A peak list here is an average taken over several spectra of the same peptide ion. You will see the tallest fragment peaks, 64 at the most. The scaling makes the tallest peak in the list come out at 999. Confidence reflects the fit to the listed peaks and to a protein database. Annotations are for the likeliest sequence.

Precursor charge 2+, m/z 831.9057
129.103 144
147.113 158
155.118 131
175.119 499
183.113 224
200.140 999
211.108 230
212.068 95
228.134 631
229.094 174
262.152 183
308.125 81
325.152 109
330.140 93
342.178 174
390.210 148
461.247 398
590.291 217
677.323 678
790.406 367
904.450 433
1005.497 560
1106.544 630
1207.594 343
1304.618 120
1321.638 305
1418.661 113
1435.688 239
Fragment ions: {"y1 +R": 175.12, "y2 +S": 262.15, "y3 +Q": 390.21, "y4 +A": 461.25, "y5 +E": 590.29, "y6 +S": 677.32, "y7 +L": 790.41, "y8 +N": 904.45, "y9 +T": 1005.50, "y10 +T": 1106.54, "y11 +T": 1207.59, "y12 +N": 1321.64, "y13 +N": 1435.69, "b2 +NL": 228.13, "b3 +N": 342.18, "y12-NH3": 1304.62, "y13-NH3": 1418.66, "b2-NH3": 211.11, "b3-NH3": 325.15, "a2": 200.14, "NN internal": 229.09, "NNT internal": 330.14}
Matches:
  NLNNTTTNLSEAQSR (99%)
Explained intensity: 90%; Source protein: Flagellin (fliC, P04949); Taxon: Escherichia coli; Order not fixed by the main ion series: N1-L2

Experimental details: Taxonomy: Escherichia coli. Fragmentation was carried out by HCD.